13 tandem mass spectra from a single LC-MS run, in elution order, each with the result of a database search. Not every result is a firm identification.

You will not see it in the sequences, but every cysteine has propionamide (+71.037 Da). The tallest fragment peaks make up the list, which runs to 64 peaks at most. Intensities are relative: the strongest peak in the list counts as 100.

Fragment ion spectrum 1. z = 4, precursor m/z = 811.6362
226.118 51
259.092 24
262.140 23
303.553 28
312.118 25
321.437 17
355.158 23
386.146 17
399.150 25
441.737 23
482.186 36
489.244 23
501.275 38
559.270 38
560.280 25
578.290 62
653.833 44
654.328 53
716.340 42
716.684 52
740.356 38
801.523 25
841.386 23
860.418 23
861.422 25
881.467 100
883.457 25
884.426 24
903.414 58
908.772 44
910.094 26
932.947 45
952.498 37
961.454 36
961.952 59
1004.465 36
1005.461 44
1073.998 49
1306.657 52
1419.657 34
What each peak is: internal-PQ (226.118) | b2 (259.092) | y2 (262.140) | b3-H2O (312.118) | internal-EPQ (355.158) | b4-H2O (399.150) | y5 (559.270) | internal-PPPSQA (578.290) | y12 2+ (653.833) | y21 3+ (716.340) | y8 (881.467) | y17 2+ (884.426) | y27 3+ (908.772) | y18 2+ (932.947) | y9 (952.498) | y19 2+ (961.454) | y19 2+ M+1 (961.952) | y21 2+ (1073.998) | y12 (1306.657)
Best hit: EEASTPPPSQAPQGPSSASEPQEAPPKPAEDK at M+2 (fairly confident, 90%)
Mods: none
Molecular formula: C137H213N37O54
Intensity explained: 54%
Bond coverage: 11 of 31
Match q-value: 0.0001

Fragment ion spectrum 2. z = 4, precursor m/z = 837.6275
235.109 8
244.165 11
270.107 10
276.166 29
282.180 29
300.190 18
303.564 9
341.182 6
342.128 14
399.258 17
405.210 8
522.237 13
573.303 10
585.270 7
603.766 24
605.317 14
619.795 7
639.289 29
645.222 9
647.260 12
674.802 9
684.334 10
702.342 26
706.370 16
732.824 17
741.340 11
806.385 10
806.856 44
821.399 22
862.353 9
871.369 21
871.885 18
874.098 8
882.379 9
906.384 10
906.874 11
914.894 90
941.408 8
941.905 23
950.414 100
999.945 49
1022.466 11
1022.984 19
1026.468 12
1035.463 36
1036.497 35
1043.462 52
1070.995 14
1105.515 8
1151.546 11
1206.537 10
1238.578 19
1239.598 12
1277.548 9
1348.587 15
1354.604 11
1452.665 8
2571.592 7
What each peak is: internal-YA (235.109) | y2 (276.166) | b3-H2O (282.180) | b3 (300.190) | internal-PED (342.128) | b4 (399.258) | y3 (405.210) | b5 (573.303) | y5 (605.317) | y11 2+ (619.795) | internal-PEDYAA (647.260) | b6-H2O (684.334) | b6 (702.342) | y6 (706.370) | y13-NH3 2+ (732.824) | y13 2+ (741.340) | y14 2+ (806.856) | y7 (821.399) | y15 2+ (871.369) | y24 3+ (882.379) | y16-NH3 2+ (906.384) | y16 2+ (914.894) | y17-H2O 2+ (941.408) | y17-NH3 2+ (941.905) | y17 2+ (950.414) | y18 2+ (999.945) | y19-H2O 2+ (1026.468) | y19 2+ (1035.463) | b9 (1043.462) | y20 2+ (1070.995) | y10 (1151.546) | b10 (1206.537) | y11 (1238.578) | b11 (1277.548) | b12 (1348.587)
Best hit: VTVVCEPEDYAAVASEMQDSDSKDTSLETR at M+1 (confident, 99%)
Mods: only the fixed ones
Molecular formula: C137H220N36O57S2
Intensity explained: 73%
Bond coverage: 20 of 29
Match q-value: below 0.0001

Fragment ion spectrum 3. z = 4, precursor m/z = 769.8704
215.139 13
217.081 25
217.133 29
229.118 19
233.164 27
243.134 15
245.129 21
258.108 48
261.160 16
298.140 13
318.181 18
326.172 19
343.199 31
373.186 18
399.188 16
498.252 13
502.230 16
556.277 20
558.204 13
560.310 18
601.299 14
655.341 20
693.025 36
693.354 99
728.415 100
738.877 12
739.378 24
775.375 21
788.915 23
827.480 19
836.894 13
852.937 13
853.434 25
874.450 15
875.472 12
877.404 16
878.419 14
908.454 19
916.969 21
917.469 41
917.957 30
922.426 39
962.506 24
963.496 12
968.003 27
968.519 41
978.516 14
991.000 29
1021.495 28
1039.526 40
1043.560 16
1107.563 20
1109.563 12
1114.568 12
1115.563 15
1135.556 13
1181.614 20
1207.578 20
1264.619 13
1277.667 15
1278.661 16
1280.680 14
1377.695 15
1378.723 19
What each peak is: b2 (217.081) | b3-H2O (298.140) | b4-H2O (399.188) | b5-H2O (498.252) | y6 (728.415) | y7 (827.480) | y9 (1043.560)
Best hit: DTVTVN[Deamidated]EVTASISSPSEEDASEVPELLEK (tentative, 40%); or DTVTVNEVTASISSPSEEDASEVPELLEK at M+1 (doubtful, 15%)

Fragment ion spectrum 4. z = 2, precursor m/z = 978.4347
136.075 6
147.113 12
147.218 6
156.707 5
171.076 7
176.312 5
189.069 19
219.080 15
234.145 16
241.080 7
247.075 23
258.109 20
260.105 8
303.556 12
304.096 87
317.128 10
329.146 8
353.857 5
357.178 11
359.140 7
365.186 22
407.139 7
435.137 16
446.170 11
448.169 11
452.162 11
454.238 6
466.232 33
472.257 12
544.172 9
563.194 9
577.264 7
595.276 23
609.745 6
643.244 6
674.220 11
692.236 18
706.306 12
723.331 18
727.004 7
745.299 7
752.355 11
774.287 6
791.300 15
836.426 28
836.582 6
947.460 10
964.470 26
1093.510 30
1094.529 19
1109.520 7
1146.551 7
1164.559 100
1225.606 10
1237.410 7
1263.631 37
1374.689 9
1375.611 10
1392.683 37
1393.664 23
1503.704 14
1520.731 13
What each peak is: y1 (147.113) | internal-MG (189.069) | a2 (219.080) | y2 (234.145) | b2 (247.075) | internal-QE (258.109) | internal-MQ (260.105) | b3 (304.096) | internal-GMQ (317.128) | internal-AEQ (329.146) | internal-QEV (357.178) | y3 (365.186) | a4 (407.139) | b4 (435.137) | internal-GMQE (446.170) | internal-MGMQ (448.169) | y4 (466.232) | b5 (563.194) | y5-H2O (577.264) | y5 (595.276) | b6-H2O (674.220) | b6 (692.236) | y6-NH3 (706.306) | y6 (723.331) | y13-NH3 2+ (752.355) | b7-NH3 (774.287) | b7 (791.300) | y7 (836.426) | y8-NH3 (947.460) | y8 (964.470) | y9 (1093.510) | y10-H2O (1146.551) | y10 (1164.559) | y11 (1263.631) | y12 (1392.683) | y13-NH3 (1503.704) | y13 (1520.731)
Best hit: DMGMQEVAEQLQETMSK at M+1 (confident, 99%)
Mods: none
Molecular formula: C78H131N21O31S3
Intensity explained: 78%
Bond coverage: 15 of 16
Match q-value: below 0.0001

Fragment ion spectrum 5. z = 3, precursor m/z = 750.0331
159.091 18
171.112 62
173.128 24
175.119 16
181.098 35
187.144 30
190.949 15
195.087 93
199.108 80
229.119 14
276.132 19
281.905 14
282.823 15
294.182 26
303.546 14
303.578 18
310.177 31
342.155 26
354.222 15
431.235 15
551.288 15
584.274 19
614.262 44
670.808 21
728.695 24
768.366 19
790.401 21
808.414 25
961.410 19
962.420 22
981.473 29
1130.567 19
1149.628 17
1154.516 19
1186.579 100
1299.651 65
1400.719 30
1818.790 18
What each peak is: b2 (195.087) | b3 (342.155) | y5 (551.288) | b10 2+ (614.262) | b11 2+ (670.808) | y8-H2O (790.401) | y8 (808.414) | b8 (961.410) | b8 M+1 (962.420) | y11 (1149.628)
Best hit: GHFQNTEFHELVSAVGSM[Oxidation]LK at M+1 (fairly confident, 90%)
Mods: oxidation on M18
Molecular formula: C99H151N27O31S
Intensity explained: 27%
Bond coverage: 8 of 19
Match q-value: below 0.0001

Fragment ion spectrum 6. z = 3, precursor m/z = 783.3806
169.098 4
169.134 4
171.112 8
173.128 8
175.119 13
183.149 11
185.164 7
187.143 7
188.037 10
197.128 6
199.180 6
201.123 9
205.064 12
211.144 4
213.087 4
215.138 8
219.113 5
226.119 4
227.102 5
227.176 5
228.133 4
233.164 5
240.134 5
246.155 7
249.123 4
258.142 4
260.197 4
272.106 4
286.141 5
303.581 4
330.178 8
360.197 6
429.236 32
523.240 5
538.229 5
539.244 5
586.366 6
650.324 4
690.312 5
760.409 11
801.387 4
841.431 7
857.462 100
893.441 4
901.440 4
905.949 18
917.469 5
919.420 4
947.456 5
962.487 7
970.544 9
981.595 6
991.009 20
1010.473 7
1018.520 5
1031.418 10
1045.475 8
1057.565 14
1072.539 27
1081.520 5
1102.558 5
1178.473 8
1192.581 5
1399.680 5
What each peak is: internal-GI (171.112) | internal-LS-CO (173.128) | y1 (175.119) | internal-LP-CO (183.149) | internal-IL-CO (199.180) | internal-LS (201.123) | b2 (205.064) | internal-LP (211.144) | internal-IL (227.176) | internal-LN (228.133) | y2 (246.155) | internal-PC (272.106) | y3 (360.197) | y7 2+ (429.236) | b5 (538.229) | y5 (586.366) | y6 (760.409) | y14 2+ (841.431) | y7 (857.462) | y15 2+ (905.949) | y16 2+ (962.487) | y8 (970.544) | y17 2+ (991.009) | b9 (1031.418) | y9 (1057.565) | y18 2+ (1072.539) | b10 (1178.473)
Best hit: GM[Oxidation]YGIENEVFLSLPCILNAR, carrying a sodium ion in place of a proton (+21.982 Da) at an undetermined site (fairly confident, 90%)

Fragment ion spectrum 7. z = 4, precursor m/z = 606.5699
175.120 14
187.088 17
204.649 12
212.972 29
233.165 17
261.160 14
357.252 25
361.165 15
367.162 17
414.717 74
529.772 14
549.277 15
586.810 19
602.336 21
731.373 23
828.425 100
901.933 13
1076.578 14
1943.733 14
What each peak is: internal-FI-CO (233.165) | internal-FI (261.160) | y3 (357.252) | y7 2+ (414.717) | b9-H2O 2+ (529.772) | b10-NH3 2+ (586.810) | y5 (602.336) | y6 (731.373) | y7 (828.425) | b9 (1076.578)
Best hit: ESKKEDLVFIFWAPECAPLK at M+2 (fairly confident, 90%)
Mods: only the fixed ones
Molecular formula: C114H173N25O31S
Intensity explained: 69%
Bond coverage: 5 of 19
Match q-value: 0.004

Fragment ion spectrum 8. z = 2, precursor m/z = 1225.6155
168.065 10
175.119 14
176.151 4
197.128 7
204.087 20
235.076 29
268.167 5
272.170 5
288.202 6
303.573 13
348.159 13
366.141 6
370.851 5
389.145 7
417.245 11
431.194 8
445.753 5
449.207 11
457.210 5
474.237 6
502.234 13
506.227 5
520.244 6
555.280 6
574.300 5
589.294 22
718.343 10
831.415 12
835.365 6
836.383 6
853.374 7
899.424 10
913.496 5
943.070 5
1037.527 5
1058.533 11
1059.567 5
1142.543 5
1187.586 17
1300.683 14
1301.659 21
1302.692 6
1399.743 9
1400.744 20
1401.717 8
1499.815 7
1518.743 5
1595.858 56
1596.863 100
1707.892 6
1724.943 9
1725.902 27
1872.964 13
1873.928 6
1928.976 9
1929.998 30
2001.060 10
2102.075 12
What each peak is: y1 (175.119) | internal-PV (197.128) | b2 (235.076) | y2 (288.202) | b3 (348.159) | y3 (417.245) | b4-H2O (431.194) | b4 (449.207) | b5-H2O (502.234) | b5 (520.244) | y5 (589.294) | y6 (718.343) | y7 (831.415) | b8-H2O (835.365) | b8 (853.374) | y11 (1301.659) | y12 (1400.744) | y13 (1499.815) | y14 (1596.863) | y15-H2O (1707.892) | y15 (1725.902) | y16 (1872.964) | y17 (1929.998) | y19 (2102.075)
Best hit: SM[Oxidation]ITAGFEPVVIEN[Deamidated]ILEGDELR at M+1 (leaning, 70%); or SM[Oxidation]ITAGFEPVVIENILEGDELR at M+2 (doubtful, 20%)

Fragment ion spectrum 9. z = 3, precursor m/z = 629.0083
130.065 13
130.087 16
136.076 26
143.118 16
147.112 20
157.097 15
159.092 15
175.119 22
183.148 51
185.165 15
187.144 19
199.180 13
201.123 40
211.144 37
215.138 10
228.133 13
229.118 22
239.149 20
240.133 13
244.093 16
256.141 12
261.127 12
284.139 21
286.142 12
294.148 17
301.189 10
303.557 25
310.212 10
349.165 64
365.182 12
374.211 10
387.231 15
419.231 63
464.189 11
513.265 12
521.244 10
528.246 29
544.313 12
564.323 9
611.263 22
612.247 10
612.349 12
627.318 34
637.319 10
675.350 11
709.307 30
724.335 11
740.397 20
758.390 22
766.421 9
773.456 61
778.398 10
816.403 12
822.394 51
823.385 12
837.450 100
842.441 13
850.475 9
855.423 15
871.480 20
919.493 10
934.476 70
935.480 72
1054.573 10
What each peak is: y1-NH3 (130.087) | imm. Y (136.076) | y1 (147.112) | y2 (294.148) | y3-CH4SO (301.189) | internal-PLV (310.212) | y3 (365.182) | y7-CH4SO 2+ (387.231) | y7 2+ (419.231) | b4 (521.244) | y4 (528.246) | internal-PLVYA (544.313) | y5 (627.318) | b6 (709.307) | y6 (740.397) | y7-CH4SO (773.456) | b7 (822.394) | y7 (837.450) | b8 (935.480)
Best hit: MLLM[Dioxidation]MGLLLPLVYAM[Oxidation]K (leaning, 75%); or M[Dioxidation]LLMMGLLLPLVYAM[Oxidation]K (doubtful, 10%)

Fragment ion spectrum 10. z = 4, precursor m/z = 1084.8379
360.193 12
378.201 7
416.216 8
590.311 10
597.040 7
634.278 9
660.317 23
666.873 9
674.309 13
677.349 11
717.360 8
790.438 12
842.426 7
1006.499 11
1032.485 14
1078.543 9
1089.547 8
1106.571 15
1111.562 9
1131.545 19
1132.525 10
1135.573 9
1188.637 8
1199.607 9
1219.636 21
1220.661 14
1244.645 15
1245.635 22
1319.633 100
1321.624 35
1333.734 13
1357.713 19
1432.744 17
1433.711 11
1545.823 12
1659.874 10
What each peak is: b3-H2O (360.193) | b3 (378.201) | y5 (590.311) | y12 2+ (660.317) | internal-PYVGQE (674.309) | b6 (677.349) | b7 (790.438) | y9 (1006.499) | b10-NH3 (1089.547) | b10 (1106.571) | b11 (1219.636) | y12 (1319.633) | y13 (1432.744) | y14 (1545.823)
Best hit: ITYIGEISTQILVLPYVGQELNMVILLPSESTDLNTVEK at M+3 (fairly confident, 85%)
Mods: none
Molecular formula: C196H322N44O63S
Intensity explained: 50%
Bond coverage: 10 of 38
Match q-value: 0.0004

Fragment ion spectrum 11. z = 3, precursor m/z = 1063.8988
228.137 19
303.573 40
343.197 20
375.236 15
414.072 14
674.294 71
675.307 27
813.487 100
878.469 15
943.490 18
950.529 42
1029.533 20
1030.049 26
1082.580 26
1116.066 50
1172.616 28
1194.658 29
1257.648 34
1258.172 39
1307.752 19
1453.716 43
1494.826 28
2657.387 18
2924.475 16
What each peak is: y3 (375.236) | y7 (813.487) | y15 2+ (878.469) | y16-NH3 2+ (943.490) | y8 (950.529) | y18 2+ (1030.049) | y20 2+ (1116.066) | y21 2+ (1172.616) | y10 (1194.658) | y23 2+ (1257.648) | y11 (1307.752)
Best hit: AFTLGLAGLLGDGVFN[Deamidated]FGELLMHPVLESLR at M+2 (fairly confident, 90%)
Mods: deamidation on N16
Molecular formula: C148H231N35O41S
Intensity explained: 50%
Bond coverage: 10 of 29

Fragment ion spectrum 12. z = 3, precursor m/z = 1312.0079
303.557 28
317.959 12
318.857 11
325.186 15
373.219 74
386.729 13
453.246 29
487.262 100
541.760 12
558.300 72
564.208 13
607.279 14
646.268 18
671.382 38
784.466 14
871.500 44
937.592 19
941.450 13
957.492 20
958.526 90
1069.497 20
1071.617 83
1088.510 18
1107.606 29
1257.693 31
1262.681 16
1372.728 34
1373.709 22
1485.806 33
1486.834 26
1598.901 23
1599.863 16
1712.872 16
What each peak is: internal-PAGV (325.186) | y3 (373.219) | internal-NIQP (453.246) | y4 (487.262) | y5 (558.300) | b5 (607.279) | y6 (671.382) | y7 (784.466) | y8 (871.500) | y9 (958.526) | b9-H2O (1069.497) | y10 (1071.617) | y21 2+ (1107.606) | y12 (1257.693) | y13 (1372.728) | y14 (1485.806) | y15 (1598.901)
Best hit: TVDQYFYGIYNNIQPAGVQYILDSVISSLLANPTR at M+1 (leaning, 80%); or TVDQYFYGIYN[Deamidated]NIQPAGVQYILDSVISSLLANPTR (doubtful, 5%)

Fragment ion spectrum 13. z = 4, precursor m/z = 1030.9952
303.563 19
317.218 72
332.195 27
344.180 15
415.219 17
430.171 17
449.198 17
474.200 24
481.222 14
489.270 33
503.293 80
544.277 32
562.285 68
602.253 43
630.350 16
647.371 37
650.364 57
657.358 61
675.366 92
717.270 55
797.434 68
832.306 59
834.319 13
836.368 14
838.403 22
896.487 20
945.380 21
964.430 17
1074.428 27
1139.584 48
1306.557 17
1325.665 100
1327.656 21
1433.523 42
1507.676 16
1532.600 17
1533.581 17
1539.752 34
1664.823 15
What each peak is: y3 (317.218) | b3 (332.195) | internal-TEI (344.180) | internal-LATE (415.219) | internal-WDQ (430.171) | internal-PDFN (474.200) | internal-FFW (481.222) | internal-FLLD (489.270) | y4 (503.293) | b5-H2O (544.277) | b5 (562.285) | internal-PDFNQ (602.253) | a6 (647.371) | y5 (650.364) | b6-H2O (657.358) | b6 (675.366) | y6 (797.434) | y7 (896.487) | y9 (1139.584) | y10 (1325.665) | y12 (1539.752)
Best hit: FLATEIPDFNQDDLEEDDVFLLDVWDQVFFWIGK at M+2 (leaning, 70%); or FLATEIPDFN[Deamidated]QDDLEEDDVFLLDVWDQVFFWIGK at M+1 (doubtful, 15%)

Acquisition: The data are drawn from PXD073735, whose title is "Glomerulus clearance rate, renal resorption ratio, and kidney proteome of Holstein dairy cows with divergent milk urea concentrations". The sample originates from Bos taurus. Sample conditions: strain: German Holstein; material: kidney cortex and medulla; medium: total mixed ration, 15% crude protein. Peptides were generated by digestion with trypsin. Spectrometer: Q Exactive HF.